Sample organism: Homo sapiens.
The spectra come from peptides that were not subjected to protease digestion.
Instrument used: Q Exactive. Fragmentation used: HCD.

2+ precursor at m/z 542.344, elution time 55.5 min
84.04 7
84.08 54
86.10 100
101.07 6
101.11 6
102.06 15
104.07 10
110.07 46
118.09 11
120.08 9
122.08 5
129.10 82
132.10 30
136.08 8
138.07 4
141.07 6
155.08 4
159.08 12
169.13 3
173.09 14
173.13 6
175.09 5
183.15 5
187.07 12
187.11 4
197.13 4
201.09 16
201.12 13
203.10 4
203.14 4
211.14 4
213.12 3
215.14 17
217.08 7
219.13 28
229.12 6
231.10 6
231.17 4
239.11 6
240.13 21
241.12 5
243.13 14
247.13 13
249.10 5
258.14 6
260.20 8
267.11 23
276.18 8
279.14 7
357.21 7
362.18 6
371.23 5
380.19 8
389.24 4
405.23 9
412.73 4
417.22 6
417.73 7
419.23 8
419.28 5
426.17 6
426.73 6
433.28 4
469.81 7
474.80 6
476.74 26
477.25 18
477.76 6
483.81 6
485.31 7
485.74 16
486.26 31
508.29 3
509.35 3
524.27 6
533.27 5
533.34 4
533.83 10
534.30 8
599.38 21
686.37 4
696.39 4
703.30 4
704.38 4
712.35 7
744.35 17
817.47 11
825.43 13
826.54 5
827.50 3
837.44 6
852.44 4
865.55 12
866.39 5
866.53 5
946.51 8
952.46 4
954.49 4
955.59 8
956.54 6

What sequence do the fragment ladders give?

From precursor m/z 542.344 and charge 2+, the neutral mass comes to 1082.673 Da.

y ladder as read from the C-terminus, with water plus a proton (19.018) as the base:
y1 118.09: +99.07 = V
y2 219.13: +101.04 = T
y4 389.24: +170.11 = a mass that would fit A + V, or G + L/I
y6 599.38: +210.14 = a mass that would fit L/I + P
y8 826.54: +227.16 = a mass that would fit K + V
y9 955.59: +129.05 = E
The gap from the last y ion to the whole peptide (MH+) is 128.09, which corresponds to K

b fragments, read from the N-terminus, starting with one proton (1.007):
b2 258.14: +257.13 = a mass that would fit A + W, or E + K, or R + T
b3 357.21: +99.07 = V
b4 485.31: +128.10 = K
b(n) 865.55: +380.24 = a gap, not read here
Remainder from the last b ion to MH+ minus water: 200.12 = a mass that would fit L/I + S, or T + V

Together the steps give KEVK(210.14 Da)(170.11 Da)TV, with each open stretch written as its mass.

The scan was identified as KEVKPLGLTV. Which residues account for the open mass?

210.14 Da is PL, whose residues add up to 210.137.
170.11 Da is GL, whose residues add up to 170.106.
Peptide mass: 1082.670 Da (calculated).

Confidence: almost certain
Identified fragments:
86.10: immonium L/I
84.08: immonium K-NH3
219.13: y2
240.13: b2-H2O
599.38: y6
102.06: immonium E
201.12: y2-H2O
865.55: b8
118.09: y1
533.83: precursor-NH3++
955.59: y9
357.21: b3
84.04: immonium E-H2O
485.31: b4
483.81: b9++
101.11: a1
258.14: b2
474.80: b9-H2O++
241.12: b2-NH3
371.23: y4-H2O
826.54: y8
533.34: precursor-H2O++
433.28: b8++
389.24: y4
Another precursor seems to contribute: HEIKSLEDL, 2+, precursor 542.29. Ions: y1 132.10, y2 247.13, b2 267.11, b3 380.19, b4 508.29, y6 704.38, y7 817.47, b7 837.44, y8 946.51